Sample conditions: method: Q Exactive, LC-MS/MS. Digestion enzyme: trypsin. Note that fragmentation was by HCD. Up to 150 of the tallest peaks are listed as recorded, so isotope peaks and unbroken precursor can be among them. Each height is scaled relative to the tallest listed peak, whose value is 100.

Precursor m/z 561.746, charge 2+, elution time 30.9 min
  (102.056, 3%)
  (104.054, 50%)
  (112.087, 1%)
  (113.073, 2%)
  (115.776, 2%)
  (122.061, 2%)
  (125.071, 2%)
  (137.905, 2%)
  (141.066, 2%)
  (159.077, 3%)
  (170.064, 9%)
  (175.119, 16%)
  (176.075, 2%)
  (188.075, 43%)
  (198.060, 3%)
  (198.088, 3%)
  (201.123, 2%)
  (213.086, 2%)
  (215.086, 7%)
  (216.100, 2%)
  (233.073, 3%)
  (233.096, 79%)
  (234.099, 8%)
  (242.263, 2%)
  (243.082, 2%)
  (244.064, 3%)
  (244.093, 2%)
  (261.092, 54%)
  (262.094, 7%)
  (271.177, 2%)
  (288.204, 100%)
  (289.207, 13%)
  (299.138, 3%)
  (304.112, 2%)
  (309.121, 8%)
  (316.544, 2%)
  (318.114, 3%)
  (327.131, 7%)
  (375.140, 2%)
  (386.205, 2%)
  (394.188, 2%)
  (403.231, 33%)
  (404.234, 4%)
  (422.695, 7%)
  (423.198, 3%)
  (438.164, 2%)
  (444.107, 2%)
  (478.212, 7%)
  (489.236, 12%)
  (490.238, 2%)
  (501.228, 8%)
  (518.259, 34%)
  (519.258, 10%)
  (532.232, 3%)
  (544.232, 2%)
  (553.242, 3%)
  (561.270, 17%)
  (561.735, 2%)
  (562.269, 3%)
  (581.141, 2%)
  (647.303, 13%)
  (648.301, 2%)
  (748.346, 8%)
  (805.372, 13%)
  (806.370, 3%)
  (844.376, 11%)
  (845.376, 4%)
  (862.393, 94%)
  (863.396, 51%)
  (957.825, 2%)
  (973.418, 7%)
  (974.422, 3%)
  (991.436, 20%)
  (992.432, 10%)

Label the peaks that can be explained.
175.12: y1, 288.20: y2, 403.23: y3, 518.26: y4, 647.30: y5, 748.35: y6, 805.37: y7, 862.39: y8, 991.44: y9, 261.09: b2, 318.11: b3, 271.18: y2-NH3, 386.21: y3-NH3, 501.23: y4-NH3, 394.19: y7-H2O++, 844.38: y8-H2O, 422.70: y8-H2O++, 973.42: y9-H2O, 243.08: b2-H2O, 233.10: a2, 141.07: GT-H2O internal, 159.08: GT internal, 198.09: GGT-H2O internal, 216.10: GGT internal, 244.09: EGG internal, 102.06: immonium E, 104.05: immonium M, 112.09: immonium R-NH3, 234.10: a2 iso1, 262.09: b2 iso1, 289.21: y2 iso1, 404.23: y3 iso1, 423.20: y8-H2O++ iso1, 519.26: y4 iso1, 648.30: y5 iso1, 806.37: y7 iso1, 845.38: y8-H2O iso1, 863.40: y8 iso1, 974.42: y9-H2O iso1, 992.43: y9 iso1

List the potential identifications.
MEGGTEN[+0.9840]DLR
ID confidence: 0.99

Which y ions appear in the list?
y1, y2, y3, y4, y5, y6, y7, y8 and y9.

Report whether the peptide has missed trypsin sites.
There are none.